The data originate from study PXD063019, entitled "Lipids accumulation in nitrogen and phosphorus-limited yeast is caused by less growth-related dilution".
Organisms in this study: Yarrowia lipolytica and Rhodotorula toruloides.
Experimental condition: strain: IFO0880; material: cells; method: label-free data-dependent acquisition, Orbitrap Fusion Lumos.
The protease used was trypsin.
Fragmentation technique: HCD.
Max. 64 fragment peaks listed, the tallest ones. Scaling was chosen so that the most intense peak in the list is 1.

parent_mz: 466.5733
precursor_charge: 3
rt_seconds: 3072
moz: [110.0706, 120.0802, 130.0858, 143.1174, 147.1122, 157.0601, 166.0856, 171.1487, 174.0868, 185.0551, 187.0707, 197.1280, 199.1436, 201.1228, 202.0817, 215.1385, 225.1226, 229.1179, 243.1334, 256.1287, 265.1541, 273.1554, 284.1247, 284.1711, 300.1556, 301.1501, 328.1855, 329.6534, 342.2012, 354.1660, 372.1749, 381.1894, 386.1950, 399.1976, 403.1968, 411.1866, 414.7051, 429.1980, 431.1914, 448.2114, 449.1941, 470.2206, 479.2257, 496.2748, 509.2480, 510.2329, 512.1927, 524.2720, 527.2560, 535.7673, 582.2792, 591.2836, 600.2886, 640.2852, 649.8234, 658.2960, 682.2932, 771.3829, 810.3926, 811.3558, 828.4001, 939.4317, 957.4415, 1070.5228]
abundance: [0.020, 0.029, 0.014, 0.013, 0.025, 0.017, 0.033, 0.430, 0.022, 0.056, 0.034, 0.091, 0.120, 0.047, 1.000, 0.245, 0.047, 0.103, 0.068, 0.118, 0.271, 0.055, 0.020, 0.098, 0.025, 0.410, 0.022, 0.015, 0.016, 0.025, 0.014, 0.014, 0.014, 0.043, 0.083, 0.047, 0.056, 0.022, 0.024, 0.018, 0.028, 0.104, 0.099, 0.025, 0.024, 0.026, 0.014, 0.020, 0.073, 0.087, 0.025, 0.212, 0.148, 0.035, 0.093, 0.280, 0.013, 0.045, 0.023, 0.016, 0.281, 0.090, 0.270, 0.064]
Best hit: VVEIEGIMQDHK (99%)
Modifications: none | Elemental formula: C60H100N16O20S | Calculated mass: 1396.7021 Da | Mass error: -2.8 ppm | Residues whose order the peaks leave open: none
Peak assignments: H immonium (110.0706), y1-NH3 (130.0858), y1 (147.1122), a2 (171.1487), int. EG (187.0707), b2 (199.1436), int. VE-CO (201.1228), int. EI-CO (215.1385), int. EI-H2O (225.1226), int. VE (229.1179), int. EI (243.1334), y2 (284.1711), int. IEG (300.1556), b3 (328.1855), y5++ (329.6534), int. VEI (342.2012), int. EIE-H2O (354.1660), int. EIE (372.1749), y3-H2O (381.1894), y6++ (386.1950), y3 (399.1976), y7++ (414.7051), int. EIEG (429.1980), int. EGIM (431.1914), y8-H2O++ (470.2206), y8++ (479.2257), y4-H2O (509.2480), y4-NH3 (510.2329), int. MQDH (512.1927), y4 (527.2560), y9++ (535.7673), y10-H2O++ (591.2836), y10++ (600.2886), y5-H2O (640.2852), y11++ (649.8234), y5 (658.2960), y6 (771.3829), y7-H2O (810.3926), y7 (828.4001), y8-H2O (939.4317), y8 (957.4415), y9 (1070.5228)